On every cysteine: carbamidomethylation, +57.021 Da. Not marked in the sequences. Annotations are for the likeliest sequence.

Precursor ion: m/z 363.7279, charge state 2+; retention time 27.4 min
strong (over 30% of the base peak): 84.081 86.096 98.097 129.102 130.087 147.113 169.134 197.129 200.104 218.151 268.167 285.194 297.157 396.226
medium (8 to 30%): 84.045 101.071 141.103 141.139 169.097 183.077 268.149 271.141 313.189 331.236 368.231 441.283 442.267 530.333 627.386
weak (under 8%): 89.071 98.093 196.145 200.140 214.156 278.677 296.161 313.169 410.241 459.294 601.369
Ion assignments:
147.113: y1
218.151: y2
331.236: y3
459.294: y4
530.333: y5
601.369: y6
197.129: b2
268.167: b3
396.226: b4
129.102: y1-H2O
130.087: y1-NH3
200.140: y2-H2O
441.283: y4-H2O
442.267: y4-NH3
98.097: a1
169.134: a2
368.231: a4
200.104: int. AQ
271.141: int. AAQ
313.189: int. AQI
84.045: Imm-Q-NH3
84.081: Imm-K-NH3
86.096: Imm-L/I
101.071: Imm-Q
What it could be:
1. [+26.0157]-VAAQIAK 0.90
Calculated mass: 725.4436 Da
Explained intensity: 83%
Cleavages seen: 6 of 6
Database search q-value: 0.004
Measured neutral mass: 725.441 Da
Order not fixed by the main ion series: none

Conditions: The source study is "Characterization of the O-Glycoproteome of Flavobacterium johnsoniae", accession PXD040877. Sampled organism(s): Flavobacterium johnsoniae UW101. Sample details: strain: UW101; extract: SDS-PAGE gel bands, trypsin digest. Enzyme used for proteolysis: trypsin. Measurements were performed with Orbitrap Fusion Lumos as the instrument.